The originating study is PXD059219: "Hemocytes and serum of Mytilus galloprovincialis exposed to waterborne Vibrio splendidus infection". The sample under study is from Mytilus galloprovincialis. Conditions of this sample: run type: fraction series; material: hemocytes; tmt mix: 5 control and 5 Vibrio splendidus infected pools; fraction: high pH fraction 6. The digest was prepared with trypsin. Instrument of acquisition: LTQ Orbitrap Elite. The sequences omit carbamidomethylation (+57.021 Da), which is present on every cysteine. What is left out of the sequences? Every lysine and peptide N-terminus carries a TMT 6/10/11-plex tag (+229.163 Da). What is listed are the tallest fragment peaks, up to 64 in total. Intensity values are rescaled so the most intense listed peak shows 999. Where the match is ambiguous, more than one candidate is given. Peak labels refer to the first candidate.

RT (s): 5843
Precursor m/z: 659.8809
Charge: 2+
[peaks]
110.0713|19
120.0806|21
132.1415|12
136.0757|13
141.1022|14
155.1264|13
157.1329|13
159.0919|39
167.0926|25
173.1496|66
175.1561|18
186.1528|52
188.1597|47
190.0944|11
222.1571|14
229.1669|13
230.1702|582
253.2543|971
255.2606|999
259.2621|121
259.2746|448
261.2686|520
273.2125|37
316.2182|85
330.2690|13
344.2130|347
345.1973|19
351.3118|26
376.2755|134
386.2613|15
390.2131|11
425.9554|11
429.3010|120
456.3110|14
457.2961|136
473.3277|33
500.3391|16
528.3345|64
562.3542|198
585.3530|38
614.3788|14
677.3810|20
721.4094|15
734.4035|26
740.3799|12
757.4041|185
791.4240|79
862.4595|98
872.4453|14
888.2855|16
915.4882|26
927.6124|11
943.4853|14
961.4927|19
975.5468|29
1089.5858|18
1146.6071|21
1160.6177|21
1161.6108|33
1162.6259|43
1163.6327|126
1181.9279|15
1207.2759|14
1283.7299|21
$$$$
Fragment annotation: 376.2755 (y1 +K), 562.3542 (y2 +W), 677.3810 (y3 +D), 734.4035 (y4 +G), 791.4240 (y5 +G), 862.4595 (y6 +A), 975.5468 (y7 +I), 344.2130 (b1 +N), 457.2961 (b2 +I), 528.3345 (b3 +A), 585.3530 (b4 +G), 757.4041 (b6 +GD), 943.4853 (b7 +W), 740.3799 (b6-NH3), 316.2182 (a1), 429.3010 (a2), 500.3391 (a3), 915.4882 (a7), 159.0919 (immonium W), 230.1702 (intact tag)
Peptide call: NIAGGDWK (confidence 99%)
Modified residues: only the fixed ones
Theoretical neutral mass: 1317.7447 Da
Mass error: +1.9 ppm
Species: Mytilus galloprovincialis
Order taken from the database: none